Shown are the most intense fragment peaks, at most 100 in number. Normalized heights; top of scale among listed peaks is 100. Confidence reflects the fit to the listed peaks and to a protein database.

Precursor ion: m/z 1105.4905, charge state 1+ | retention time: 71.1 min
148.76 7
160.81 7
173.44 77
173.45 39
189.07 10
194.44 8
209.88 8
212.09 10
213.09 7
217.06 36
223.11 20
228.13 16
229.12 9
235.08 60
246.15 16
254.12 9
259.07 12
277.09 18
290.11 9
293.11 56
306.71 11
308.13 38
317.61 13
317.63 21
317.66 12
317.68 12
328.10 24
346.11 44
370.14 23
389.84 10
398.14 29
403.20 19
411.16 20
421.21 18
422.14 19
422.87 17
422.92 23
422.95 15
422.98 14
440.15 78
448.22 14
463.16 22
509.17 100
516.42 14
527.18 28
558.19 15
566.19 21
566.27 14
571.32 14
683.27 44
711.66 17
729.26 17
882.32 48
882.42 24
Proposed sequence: YEM(ox)SYGLNI [0.99]
Mods: oxidation on M3
Molecular formula: C49H72N10O17S
Precursor error: +3.1 ppm
Explained intensity: 36%
Bond coverage: 4 of 8
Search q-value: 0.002
Observed mass: 1104.483 Da
Residues the ladder does not order: Y1-E2, Y5-L7, N8-I9
Identified fragments: 228.13 -> y2-H2O, 246.15 -> y2, 290.11 -> int(SYG-H2O), 293.11 -> b2, 308.13 -> int(SYG), 398.14 -> int(M(ox)SY), 421.21 -> int(SYGL), 440.15 -> b3, 448.22 -> int(YGLN), 509.17 -> b4-H2O, 527.18 -> b4, 683.27 -> b6-CH4SO, 729.26 -> b6-H2O

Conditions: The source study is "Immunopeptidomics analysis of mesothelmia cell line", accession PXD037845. Species of origin: Homo sapiens. No protease was used to prepare these peptides. These spectra were measured on Orbitrap Fusion.